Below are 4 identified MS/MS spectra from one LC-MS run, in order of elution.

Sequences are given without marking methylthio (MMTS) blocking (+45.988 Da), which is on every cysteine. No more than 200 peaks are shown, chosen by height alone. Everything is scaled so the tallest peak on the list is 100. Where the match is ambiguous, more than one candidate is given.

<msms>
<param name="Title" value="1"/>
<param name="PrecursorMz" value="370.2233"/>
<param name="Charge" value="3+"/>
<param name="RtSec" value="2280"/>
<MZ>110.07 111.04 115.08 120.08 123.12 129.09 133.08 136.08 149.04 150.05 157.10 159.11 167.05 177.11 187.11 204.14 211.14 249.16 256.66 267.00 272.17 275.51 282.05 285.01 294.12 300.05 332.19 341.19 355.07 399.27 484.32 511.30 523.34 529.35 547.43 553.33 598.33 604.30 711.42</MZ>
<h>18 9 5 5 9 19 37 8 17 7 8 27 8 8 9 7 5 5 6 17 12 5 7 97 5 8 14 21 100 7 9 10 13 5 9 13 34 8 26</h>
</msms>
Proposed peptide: LPSVLSGLHGK at M+1
Estimated confidence: almost certain
Modifications: none; Molecular formula: C50H86N14O14; Explained intensity: 23%; From protein: dynamin GTPase (AN1_LOCUS1112, A0A654EJ85)
Peaks accounted for: 110.07 -> Imm-H | 187.11 -> y2-NH3 | 204.14 -> y2 | 211.14 -> b2 | 332.19 -> y10^3+ | 341.19 -> y3 | 511.30 -> y5 | 598.33 -> y6 | 711.42 -> y7

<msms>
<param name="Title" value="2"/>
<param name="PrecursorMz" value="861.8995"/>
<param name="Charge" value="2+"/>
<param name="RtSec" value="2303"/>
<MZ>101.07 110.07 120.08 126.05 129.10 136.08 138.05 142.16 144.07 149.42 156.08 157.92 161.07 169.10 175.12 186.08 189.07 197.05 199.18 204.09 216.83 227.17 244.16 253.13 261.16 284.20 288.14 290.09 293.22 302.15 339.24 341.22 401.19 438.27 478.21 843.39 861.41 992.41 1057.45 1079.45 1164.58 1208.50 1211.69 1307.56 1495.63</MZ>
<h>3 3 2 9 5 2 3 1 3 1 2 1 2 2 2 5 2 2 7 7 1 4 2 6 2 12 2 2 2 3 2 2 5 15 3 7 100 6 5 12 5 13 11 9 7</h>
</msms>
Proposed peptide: ILGMVESGDVNEDESK at M+1
Estimated confidence: highly likely
Modifications: none; Molecular formula: C70H116N18O30S; Explained intensity: 28%
Peaks accounted for: 129.10 -> y1-H2O | 199.18 -> a2 | 227.17 -> b2 | 284.20 -> b3 | 288.14 -> GMV internal | 302.15 -> LGM internal | 478.21 -> y4 | 992.41 -> y9 | 1079.45 -> y10 | 1208.50 -> y11 | 1307.56 -> y12 | 1495.63 -> y14

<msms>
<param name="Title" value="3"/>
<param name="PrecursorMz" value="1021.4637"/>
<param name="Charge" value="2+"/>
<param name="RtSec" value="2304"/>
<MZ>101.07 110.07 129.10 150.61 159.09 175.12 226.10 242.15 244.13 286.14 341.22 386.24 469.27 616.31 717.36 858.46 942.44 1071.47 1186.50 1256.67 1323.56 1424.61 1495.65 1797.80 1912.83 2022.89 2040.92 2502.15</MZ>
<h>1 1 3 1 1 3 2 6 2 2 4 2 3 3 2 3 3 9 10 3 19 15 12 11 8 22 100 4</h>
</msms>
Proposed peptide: KDGLMATHDEETENFFR at M+2
Estimated confidence: almost certain
Modifications: none; Molecular formula: C87H130N24O31S; Explained intensity: 32%
Peaks accounted for: 110.07 -> Imm-H | 175.12 -> y1 | 244.13 -> b2 | 286.14 -> DGL internal | 616.31 -> b6 | 717.36 -> b7 | 942.44 -> y7 | 1071.47 -> y8 | 1186.50 -> y9 | 1323.56 -> y10 | 1424.61 -> y11 | 1495.65 -> y12

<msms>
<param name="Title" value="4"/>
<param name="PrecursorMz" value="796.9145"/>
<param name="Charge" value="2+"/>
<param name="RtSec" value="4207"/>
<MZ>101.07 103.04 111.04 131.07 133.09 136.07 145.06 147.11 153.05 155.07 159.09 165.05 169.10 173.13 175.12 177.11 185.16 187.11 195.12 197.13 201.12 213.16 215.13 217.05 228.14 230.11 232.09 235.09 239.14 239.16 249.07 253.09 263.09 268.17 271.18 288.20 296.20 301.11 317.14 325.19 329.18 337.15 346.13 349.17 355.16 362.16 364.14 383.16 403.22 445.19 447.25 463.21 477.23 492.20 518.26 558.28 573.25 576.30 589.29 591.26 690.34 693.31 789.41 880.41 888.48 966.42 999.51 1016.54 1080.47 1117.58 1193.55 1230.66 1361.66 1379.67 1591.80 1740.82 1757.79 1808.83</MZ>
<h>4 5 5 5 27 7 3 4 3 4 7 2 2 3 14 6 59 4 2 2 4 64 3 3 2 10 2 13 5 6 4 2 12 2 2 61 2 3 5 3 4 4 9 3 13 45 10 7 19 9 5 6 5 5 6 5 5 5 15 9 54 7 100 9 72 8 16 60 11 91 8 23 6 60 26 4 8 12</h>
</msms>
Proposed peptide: IVCLTQVVTADDLR at M+1
Estimated confidence: almost certain
Modifications: only the fixed ones; Molecular formula: C67H118N18O22S2; Explained intensity: 72%
Peaks accounted for: 101.07 -> Imm-Q | 173.13 -> VT-CO internal | 185.16 -> a2 | 201.12 -> VT internal | 213.16 -> b2 | 228.14 -> QV internal | 230.11 -> TQ internal | 235.09 -> CL-CO internal | 249.07 -> VC internal | 263.09 -> CL internal | 271.18 -> y2-NH3 | 288.20 -> y2 | 329.18 -> TQV internal | 346.13 -> CLT-H2O internal | 362.16 -> b3 | 364.14 -> CLT internal | 463.21 -> VCLT internal | 492.20 -> CLTQ internal | 518.26 -> y4 | 558.28 -> b5-H2O | 589.29 -> y5 | 690.34 -> y6 | 789.41 -> y7 | 888.48 -> y8 | 999.51 -> y9-NH3 | 1016.54 -> y9 | 1117.58 -> y10 | 1230.66 -> y11 | 1361.66 -> y12-H2O | 1379.67 -> y12

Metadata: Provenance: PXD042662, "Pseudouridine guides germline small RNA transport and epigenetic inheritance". The sample analysed here came from Arabidopsis thaliana. The study asks whether pseudouridine marks inherited germline small RNAs in Arabidopsis and mouse. This proteomics part immunoprecipitates GFP-tagged NHP2, a cofactor of the pseudouridine synthase DKC1, from Arabidopsis plants and compares it with control immunoprecipitations from wild-type Col-0 plants to find interacting proteins such as Argonautes. Recorded for this sample: extract: anti-GFP immunoprecipitation. Digestion: trypsin. Spectra were acquired on Orbitrap Exploris 480.